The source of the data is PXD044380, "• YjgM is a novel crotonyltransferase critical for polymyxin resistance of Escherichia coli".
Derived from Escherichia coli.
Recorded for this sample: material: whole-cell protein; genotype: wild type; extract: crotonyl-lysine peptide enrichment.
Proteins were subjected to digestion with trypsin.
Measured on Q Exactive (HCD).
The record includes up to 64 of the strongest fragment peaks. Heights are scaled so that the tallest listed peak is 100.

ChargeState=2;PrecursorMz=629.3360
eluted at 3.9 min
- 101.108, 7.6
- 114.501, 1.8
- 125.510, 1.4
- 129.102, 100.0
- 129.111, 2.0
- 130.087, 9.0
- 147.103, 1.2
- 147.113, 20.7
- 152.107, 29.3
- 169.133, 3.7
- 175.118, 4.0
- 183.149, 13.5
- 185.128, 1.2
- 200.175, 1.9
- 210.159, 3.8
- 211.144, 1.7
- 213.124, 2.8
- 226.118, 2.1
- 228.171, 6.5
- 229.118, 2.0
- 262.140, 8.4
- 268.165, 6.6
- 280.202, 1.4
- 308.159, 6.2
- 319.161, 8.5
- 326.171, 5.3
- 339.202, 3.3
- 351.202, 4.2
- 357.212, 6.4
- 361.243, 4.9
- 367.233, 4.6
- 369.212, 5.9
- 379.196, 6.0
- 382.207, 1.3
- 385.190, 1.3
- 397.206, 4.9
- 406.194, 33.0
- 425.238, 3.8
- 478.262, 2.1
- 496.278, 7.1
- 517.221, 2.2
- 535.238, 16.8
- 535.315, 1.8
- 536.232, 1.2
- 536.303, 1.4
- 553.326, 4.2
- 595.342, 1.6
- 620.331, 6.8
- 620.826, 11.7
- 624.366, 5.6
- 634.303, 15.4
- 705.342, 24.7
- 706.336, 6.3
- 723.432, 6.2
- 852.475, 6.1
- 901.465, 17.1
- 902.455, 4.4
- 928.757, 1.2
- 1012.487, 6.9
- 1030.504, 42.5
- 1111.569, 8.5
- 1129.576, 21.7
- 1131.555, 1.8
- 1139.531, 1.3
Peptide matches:
- KVEK(+68.03)AVESGDK | 99%
PTMs: crotonylation on K4
Explained intensity: 81%
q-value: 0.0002
Source protein: Small ribosomal subunit protein uS19 (rpsS, P0A7U5)
Protein positions: 18-28
Organism: Escherichia coli
Measured neutral mass: 1256.657 Da
Stretches of unproven order: none
Peak identities: 101.108 is a1, 129.102 is y1-H2O, 130.087 is y1-NH3, 147.113 is y1, 200.175 is a2, 210.159 is b2-H2O, 211.144 is b2-NH3, 228.171 is b2, 229.118 is internal-VE, 262.140 is y2, 268.165 is internal-K(+68.03)A, 308.159 is internal-EK(+68.03)-H2O, 319.161 is y3, 326.171 is internal-EK(+68.03), 339.202 is b3-H2O, 357.212 is b3, 367.233 is internal-K(+68.03)AV, 379.196 is internal-EK(+68.03)A-H2O, 397.206 is internal-EK(+68.03)A, 406.194 is y4, 425.238 is internal-VEK(+68.03), 496.278 is internal-VEK(+68.03)A, 517.221 is y5-H2O, 535.238 is y5, 536.303 is b4-NH3, 553.326 is b4, 620.331 is precursor-H2O(2+), 620.826 is precursor-NH3(2+), 624.366 is b5, 634.303 is y6, 705.342 is y7, 723.432 is b6, 852.475 is b7, 901.465 is y8, 1012.487 is y9-H2O, 1030.504 is y9, 1111.569 is b10, 1129.576 is y10